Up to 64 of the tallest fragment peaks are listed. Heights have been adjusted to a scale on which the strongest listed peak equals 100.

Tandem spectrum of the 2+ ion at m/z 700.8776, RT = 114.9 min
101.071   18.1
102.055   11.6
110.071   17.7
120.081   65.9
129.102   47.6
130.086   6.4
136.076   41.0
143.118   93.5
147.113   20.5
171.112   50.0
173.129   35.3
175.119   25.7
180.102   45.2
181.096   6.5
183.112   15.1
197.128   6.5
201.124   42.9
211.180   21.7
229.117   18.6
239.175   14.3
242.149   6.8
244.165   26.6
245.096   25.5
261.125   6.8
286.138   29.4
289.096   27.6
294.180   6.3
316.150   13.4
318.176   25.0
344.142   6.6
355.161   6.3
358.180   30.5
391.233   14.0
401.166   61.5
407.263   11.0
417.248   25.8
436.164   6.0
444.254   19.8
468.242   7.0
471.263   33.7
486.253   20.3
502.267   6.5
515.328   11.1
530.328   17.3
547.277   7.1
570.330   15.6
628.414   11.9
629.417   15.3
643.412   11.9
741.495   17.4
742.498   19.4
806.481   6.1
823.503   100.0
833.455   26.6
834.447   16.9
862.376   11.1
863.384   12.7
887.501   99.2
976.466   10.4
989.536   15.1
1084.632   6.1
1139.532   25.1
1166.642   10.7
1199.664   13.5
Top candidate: GIDDIPM[+15.9949]ILVGNK (secure)
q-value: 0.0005; Species: Mytilus edulis; Observed mass: 1399.741 Da
Fragment matches: 129.102 y1-H2O; 130.086 y1-NH3; 143.118 a2; 147.113 y1; 171.112 b2; 286.138 b3; 318.176 y3; 344.142 internal IDD; 358.180 internal IPM[+15.9949]; 401.166 b4; 417.248 y4; 444.254 y8(2+); 471.263 internal IPM[+15.9949]I; 530.328 y5; 570.330 internal PM[+15.9949]ILV; 643.412 y6; 823.503 y8-CH4SO; 887.501 y8; 1166.642 y11-CH4SO
Another precursor seems to contribute: SLDNDILILQVR [z=2] - 175.119 y1; 201.124 b2; 316.150 b3; 515.328 y4; 628.414 y5; 741.495 y6

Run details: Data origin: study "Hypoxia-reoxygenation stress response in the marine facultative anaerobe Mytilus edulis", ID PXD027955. In terms of species, the sample is from Mytilus edulis. The sample: material: digestive gland mitochondria; extract: phosphoprotein enrichment; treatment: normoxic control. The peptides result from digestion with trypsin. MS used: Q Exactive.